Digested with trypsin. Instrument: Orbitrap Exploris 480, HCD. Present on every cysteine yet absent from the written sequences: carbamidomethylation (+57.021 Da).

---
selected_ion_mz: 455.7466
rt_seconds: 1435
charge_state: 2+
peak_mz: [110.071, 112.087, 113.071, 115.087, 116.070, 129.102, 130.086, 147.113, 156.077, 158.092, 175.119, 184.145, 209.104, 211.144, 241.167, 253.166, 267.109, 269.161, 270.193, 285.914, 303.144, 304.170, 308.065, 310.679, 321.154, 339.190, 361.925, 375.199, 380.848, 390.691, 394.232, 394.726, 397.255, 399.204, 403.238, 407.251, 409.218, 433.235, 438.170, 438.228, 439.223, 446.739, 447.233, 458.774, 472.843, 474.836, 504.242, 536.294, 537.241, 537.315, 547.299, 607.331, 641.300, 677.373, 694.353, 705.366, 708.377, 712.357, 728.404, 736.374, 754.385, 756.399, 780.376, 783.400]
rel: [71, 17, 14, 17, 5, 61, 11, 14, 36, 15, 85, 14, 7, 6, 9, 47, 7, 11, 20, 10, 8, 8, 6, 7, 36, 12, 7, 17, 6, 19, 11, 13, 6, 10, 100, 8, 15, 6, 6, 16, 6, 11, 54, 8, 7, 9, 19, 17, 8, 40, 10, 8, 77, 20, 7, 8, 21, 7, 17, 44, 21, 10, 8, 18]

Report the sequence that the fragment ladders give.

The uncharged mass of the precursor at m/z 455.7466 (2+) is 909.479 Da.

y series, read from the C-terminus, starting from water plus a proton (19.018):
y1 175.119: +156.101 = R
y3 375.199: +200.080 = possibly A + E
y4 504.242: +129.043 = E
y5 641.300: +137.058 = H
MH+ exceeds the last y ion by 269.19, corresponding to possibly L/I + R

b ions in order from the N-terminus, measured from a proton (1.007):
b2 270.193: +269.186 = possibly L/I + R
b3 407.251: +137.058 = H
b4 536.294: +129.043 = E
b5 607.331: +71.037 = A
b6 736.374: +129.043 = E
Whole peptide (MH+, less water) minus the last b ion: 156.10 = R

These singly charged ions give only part of the sequence: [269.186 Da]HEAER.

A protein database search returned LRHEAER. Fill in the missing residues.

LR accounts for the 269.186 gap (calc. 269.185).
Calculated mass 909.478 Da; observed 909.479 Da.

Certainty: almost certain
Peak identities: 175.119 [y1]; 375.199 [y3]; 504.242 [y4]; 641.300 [y5]; 321.154 [y5++]; 399.204 [y6++]; 270.193 [b2]; 407.251 [b3]; 536.294 [b4]; 607.331 [b5]; 304.170 [b5++]; 736.374 [b6]; 158.092 [y1-NH3]; 780.376 [y6-NH3]; 390.691 [y6-NH3++]; 253.166 [b2-NH3]; 708.377 [a6]; 446.739 [precursor-H2O++]; 447.233 [precursor-NH3++]; 267.109 [internal HE]; 110.071 [Imm-H]; 112.087 [Imm-R-NH3]